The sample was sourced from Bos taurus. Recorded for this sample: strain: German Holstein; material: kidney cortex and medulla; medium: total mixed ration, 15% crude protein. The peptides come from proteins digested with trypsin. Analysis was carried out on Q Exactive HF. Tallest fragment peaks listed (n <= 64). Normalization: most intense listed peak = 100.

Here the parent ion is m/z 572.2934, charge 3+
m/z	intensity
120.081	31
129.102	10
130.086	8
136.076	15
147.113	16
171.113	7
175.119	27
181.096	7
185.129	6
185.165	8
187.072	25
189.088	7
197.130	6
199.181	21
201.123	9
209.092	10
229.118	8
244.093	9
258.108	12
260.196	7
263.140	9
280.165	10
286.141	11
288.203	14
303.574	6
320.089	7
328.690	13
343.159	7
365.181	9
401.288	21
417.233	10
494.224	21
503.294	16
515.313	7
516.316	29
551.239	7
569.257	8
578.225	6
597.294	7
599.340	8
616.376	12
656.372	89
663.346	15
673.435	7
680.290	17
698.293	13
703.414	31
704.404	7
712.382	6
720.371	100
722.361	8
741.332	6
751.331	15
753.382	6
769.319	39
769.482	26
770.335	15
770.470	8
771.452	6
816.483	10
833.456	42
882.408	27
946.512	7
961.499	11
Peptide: EPVGEGEALLGM[+15.9949]DLLR
Probability: 0.99
Elemental formula: C73H123N19O26S
Precursor error: -1.4 ppm
Share of listed intensity explained: 50%
Bonds covered: 9 of 15
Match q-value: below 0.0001
Protein match: Secernin-2 (SCRN2, F1N3R0)
Protein positions: 104-119
Protein's organism: Bos taurus
Measured neutral mass: 1713.858 Da
Order not shown by the fragments: E1-G6, A8-L9
Peak identities:
720.37 y6
656.37 y6-CH4SO
833.46 y7
516.32 y4
175.12 y1
401.29 y3
494.22 b5-H2O
680.29 b7-H2O
751.33 b8-H2O
663.35 y5
288.20 y2
698.29 b7
258.11 int. GEA
286.14 int. VGE
417.23 y7 2+
209.09 b2-H2O
365.18 b4-H2O
244.09 int. GEG
569.26 b6
343.16 int. VGEG
551.24 b6-H2O
320.09 int. GM[+15.9949]D